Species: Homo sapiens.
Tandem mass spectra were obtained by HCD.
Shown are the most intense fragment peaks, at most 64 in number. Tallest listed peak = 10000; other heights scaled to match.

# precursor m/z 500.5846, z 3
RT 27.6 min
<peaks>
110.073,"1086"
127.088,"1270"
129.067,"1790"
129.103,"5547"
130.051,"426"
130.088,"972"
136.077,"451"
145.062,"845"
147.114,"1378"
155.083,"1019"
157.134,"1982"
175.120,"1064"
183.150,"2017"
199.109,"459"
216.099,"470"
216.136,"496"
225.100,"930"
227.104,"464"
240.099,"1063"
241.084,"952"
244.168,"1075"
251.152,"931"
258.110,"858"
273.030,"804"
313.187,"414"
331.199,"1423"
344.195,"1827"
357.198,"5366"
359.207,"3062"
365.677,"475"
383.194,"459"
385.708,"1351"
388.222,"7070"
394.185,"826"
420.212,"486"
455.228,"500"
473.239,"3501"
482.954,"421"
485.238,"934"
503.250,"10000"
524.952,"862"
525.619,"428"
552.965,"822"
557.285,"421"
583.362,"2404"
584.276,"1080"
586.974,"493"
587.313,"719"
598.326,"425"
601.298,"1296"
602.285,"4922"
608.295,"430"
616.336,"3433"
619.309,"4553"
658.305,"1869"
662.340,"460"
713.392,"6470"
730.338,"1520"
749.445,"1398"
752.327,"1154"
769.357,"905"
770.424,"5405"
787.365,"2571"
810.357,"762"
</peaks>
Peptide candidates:
- KSGAEEQGPIDGPSK: 0.99
Chemical formula: C62H102N18O25
Precursor mass error: +3.7 ppm
Share of listed intensity explained: 64%
Protein: Trans-Golgi network integral membrane protein 2 (TGOLN2, O43493)
Residues: 223-237
Protein's organism: Homo sapiens
Measured neutral mass: 1498.732 Da
Order taken from the database: K1-S2, G3-A4, P13-S14
Assigned peaks: 503.250 = y5 | 388.222 = y4 | 713.392 = y7 | 129.103 = y1-H2O | 357.198 = y7++ | 602.285 = b6 | 473.239 = b5 | 616.336 = y6 | 787.365 = b8 | 344.195 = b4 | 129.067 = int GA | 730.338 = b7 | 331.199 = y3 | 147.114 = y1 | 385.708 = y8++ | 127.088 = int GP-CO | 584.276 = b6-H2O | 240.099 = int EQ-H2O | 155.083 = int GP | 130.088 = y1-NH3 | 485.238 = y5-H2O | 769.357 = b8-H2O | 258.110 = int EQ | 145.062 = int SG | 394.185 = b8++ | 455.228 = b5-H2O | 216.136 = b2 | 365.677 = b7++ | 216.099 = int SGA | 199.109 = b2-NH3 | 383.194 = int GPID | 598.326 = y6-H2O | 313.187 = y3-H2O